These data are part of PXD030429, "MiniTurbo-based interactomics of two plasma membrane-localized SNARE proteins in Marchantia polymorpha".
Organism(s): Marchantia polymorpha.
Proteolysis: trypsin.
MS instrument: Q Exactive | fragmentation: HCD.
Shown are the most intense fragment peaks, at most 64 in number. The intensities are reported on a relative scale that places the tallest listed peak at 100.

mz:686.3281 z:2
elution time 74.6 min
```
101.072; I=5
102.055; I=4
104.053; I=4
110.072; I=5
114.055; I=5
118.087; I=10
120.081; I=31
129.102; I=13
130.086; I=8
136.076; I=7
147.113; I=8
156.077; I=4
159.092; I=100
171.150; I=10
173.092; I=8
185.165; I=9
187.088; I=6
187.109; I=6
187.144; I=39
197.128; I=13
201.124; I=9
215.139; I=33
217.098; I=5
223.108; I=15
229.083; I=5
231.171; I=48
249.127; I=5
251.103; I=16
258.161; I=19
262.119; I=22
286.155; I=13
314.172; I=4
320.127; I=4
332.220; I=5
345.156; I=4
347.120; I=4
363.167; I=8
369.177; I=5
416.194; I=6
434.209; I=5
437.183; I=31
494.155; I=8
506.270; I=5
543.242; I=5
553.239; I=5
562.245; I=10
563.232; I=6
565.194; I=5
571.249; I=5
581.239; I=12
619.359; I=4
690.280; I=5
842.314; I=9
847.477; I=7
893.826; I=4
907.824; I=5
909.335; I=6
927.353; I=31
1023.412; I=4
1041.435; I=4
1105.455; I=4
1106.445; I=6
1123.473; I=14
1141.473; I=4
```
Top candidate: FNTAM[+15.9949]SSGDITLV
Confidence: 0.99
Mods: oxidation on M5
Formula: C58H94N14O22S
Theoretical neutral mass: 1370.6388 Da
Mass error: +2.1 ppm
Backbone bonds with an ion: 8 of 12
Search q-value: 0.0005
Taxon: Marchantia polymorpha
Neutral mass: 1370.642 Da
Cleavage: one end was not made by the enzyme
Peaks accounted for:
mz,ion
104.053,Imm-M
118.087,y1
120.081,Imm-F
231.171,y2
262.119,b2
320.127,internal-TAM[+15.9949]
332.220,y3
345.156,b3-H2O
347.120,internal-SSGD
363.167,b3
416.194,b4-H2O
434.209,b4
563.232,b5-H2O
581.239,b5
909.335,b9-H2O
927.353,b9
1023.412,b10-NH3
1123.473,b11-H2O
1141.473,b11